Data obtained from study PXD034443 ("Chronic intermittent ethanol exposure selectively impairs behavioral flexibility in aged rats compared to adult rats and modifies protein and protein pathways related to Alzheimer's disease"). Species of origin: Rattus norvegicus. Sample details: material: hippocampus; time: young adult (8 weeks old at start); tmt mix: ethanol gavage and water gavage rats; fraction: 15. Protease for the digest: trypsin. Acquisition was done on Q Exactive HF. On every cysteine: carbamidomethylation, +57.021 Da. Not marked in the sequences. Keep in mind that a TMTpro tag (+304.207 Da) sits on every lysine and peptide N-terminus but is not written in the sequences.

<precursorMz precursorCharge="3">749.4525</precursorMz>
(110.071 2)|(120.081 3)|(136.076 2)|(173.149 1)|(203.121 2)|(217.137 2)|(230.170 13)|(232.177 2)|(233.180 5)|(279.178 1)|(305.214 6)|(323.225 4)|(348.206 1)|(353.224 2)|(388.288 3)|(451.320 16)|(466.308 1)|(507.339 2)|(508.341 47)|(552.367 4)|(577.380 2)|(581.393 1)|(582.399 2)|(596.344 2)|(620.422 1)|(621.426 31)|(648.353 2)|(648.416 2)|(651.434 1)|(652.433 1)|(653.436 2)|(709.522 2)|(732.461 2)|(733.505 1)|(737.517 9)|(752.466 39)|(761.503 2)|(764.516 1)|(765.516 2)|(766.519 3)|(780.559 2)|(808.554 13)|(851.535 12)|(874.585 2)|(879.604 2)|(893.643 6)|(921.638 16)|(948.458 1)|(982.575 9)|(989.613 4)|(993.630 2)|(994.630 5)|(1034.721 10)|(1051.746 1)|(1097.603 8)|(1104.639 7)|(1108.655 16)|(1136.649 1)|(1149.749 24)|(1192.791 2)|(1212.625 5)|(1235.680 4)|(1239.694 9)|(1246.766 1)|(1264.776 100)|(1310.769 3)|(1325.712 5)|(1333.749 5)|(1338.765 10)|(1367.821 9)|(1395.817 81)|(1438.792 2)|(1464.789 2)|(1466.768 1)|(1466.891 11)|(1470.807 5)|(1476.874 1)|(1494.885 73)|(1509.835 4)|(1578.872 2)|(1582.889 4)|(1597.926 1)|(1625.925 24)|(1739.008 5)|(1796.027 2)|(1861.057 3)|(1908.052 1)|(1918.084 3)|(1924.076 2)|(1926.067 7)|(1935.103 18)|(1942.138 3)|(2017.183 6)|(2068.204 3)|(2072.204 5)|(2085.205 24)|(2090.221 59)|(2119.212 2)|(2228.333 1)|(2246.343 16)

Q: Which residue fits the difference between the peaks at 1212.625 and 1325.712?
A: The two peaks differ by 113.087; this matches leucine or isoleucine (L/I), residue mass 113.084.

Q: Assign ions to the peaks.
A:
mz,ion
451.320,y1 +K
508.341,y2 +G
621.426,y3 +L
752.466,y4 +M
851.535,y5 +V
982.575,y6 +M
1097.603,y7 +D
1212.625,y8 +D
1325.712,y9 +L
1438.792,y10 +I
1509.835,y11 +A
737.517,b1 +K
808.554,b2 +A
921.638,b3 +I
1034.721,b4 +L
1149.749,b5 +D
1264.776,b6 +D
1395.817,b7 +M
1494.885,b8 +V
1625.925,b9 +M
1739.008,b10 +L
1796.027,b11 +G
1246.766,b6-H2O
1476.874,b8-H2O
709.522,a1
780.559,a2
893.643,a3
1367.821,a7
1466.891,a8
1597.926,a9
2246.343,precursor
305.214,whole tag

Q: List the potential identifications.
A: KAILDDMVMLGK
Certainty: confident, 99%